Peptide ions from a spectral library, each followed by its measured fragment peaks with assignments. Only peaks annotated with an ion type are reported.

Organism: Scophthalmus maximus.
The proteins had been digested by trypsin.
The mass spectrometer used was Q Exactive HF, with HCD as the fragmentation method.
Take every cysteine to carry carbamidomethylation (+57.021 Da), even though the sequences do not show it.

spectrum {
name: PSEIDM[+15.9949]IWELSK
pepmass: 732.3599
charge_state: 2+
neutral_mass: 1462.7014
ProductMz,Intensity,assignment
1366.66,805,y11
1302.65,369,y11-CH4SO
1279.62,416,y10
1215.63,270,y10-CH4SO
1150.58,621,y9
1086.58,283,y9-CH4SO
1037.50,962,y8
973.50,450,y8-CH4SO
922.47,467,y7
858.47,221,y7-CH4SO
802.37,291,b7
775.44,332,y6
700.36,610,precursor-CH4SO 2+
689.28,207,b6
662.35,711,y5
542.24,378,b5
476.27,349,y4
427.22,369,b4
399.22,301,a4
347.23,428,y3
314.13,999,b3
296.12,592,b3-H2O
234.15,764,y2
217.08,137,int(SE)
185.09,709,b2
167.08,260,b2-H2O
159.09,146,immonium W
157.10,561,a2
147.11,556,y1
130.09,257,y1-NH3
129.10,486,y1-H2O
}
Assignment confidence: secure, 99%

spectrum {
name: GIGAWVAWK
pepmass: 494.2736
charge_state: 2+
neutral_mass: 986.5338
ProductMz,Intensity,assignment
817.44,538,y7
760.41,38,y6
689.38,114,y5
655.36,36,b7
637.34,18,b7-H2O
503.30,95,y4
485.25,134,b5
457.26,30,a5
414.21,48,int(GAWV)
409.22,18,y7 2+
404.23,158,y3
357.19,41,int(AWV)
333.19,135,y2
315.14,66,int(GAW)
299.17,24,b4
271.18,38,a4
258.13,23,int(AW)
242.15,23,int(IGA)
228.13,97,b3
171.11,187,b2
159.09,109,immonium W
147.11,109,y1
143.12,999,a2
130.09,55,y1-NH3
129.10,74,y1-H2O
}
Assignment confidence: secure, 99%

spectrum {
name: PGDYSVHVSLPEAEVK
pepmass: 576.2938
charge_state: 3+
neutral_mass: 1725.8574
ProductMz,Intensity,assignment
1108.60,50,y10
1055.52,59,b10
971.54,110,y9
872.47,244,y8
815.41,174,y15 2+
756.33,88,b7
672.36,210,y6
619.27,53,b6
554.80,52,y10 2+
471.72,83,b9 2+
462.71,97,b9-H2O 2+
446.26,64,y4
428.20,67,b8 2+
427.19,71,int(PEAE)
378.67,286,b7 2+
298.14,57,int(PEA)
270.11,104,b3
246.18,90,y2
155.08,65,b2
147.11,205,y1
136.08,999,immonium Y
130.09,78,y1-NH3
129.10,177,y1-H2O
127.09,49,a2
110.07,311,immonium H
}
Assignment confidence: secure, 99%